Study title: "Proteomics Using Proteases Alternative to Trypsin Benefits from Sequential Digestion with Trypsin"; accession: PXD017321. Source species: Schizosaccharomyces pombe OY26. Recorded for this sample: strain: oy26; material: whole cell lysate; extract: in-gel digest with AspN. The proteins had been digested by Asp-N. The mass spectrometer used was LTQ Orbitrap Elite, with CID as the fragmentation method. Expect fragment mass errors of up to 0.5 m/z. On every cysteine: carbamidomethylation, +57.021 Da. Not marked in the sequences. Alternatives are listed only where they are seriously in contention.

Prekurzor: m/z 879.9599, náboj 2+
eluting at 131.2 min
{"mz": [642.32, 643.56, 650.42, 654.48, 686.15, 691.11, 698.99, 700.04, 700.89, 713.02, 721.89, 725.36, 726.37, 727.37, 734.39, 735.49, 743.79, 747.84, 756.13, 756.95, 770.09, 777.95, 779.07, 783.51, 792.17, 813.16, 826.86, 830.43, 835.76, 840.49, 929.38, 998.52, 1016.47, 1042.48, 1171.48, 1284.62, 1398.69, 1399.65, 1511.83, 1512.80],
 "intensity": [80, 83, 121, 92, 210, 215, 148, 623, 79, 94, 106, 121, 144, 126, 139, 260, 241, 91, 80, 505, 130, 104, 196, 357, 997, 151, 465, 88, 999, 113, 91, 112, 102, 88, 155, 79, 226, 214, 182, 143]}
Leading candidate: DALNESLGEIEKVLASA (99%)
Theoretical neutral mass: 1757.9047 Da
Precursor mass error: +0.3 ppm
Bond coverage: 9 of 16
Taxon: Schizosaccharomyces pombe
Fragment ions: 830.43 [y8], 1016.47 [y10], 929.38 [b9], 1042.48 [b10], 1171.48 [b11], 650.42 [b12++], 1398.69 [b13], 700.04 [b13++], 1511.83 [b14], 792.17 [b15++], 835.76 [b16++], 998.52 [y10-H2O], 725.36 [b7-H2O], 726.37 [b7-NH3], 1399.65 [b13 M+1], 1512.80 [b14 M+1]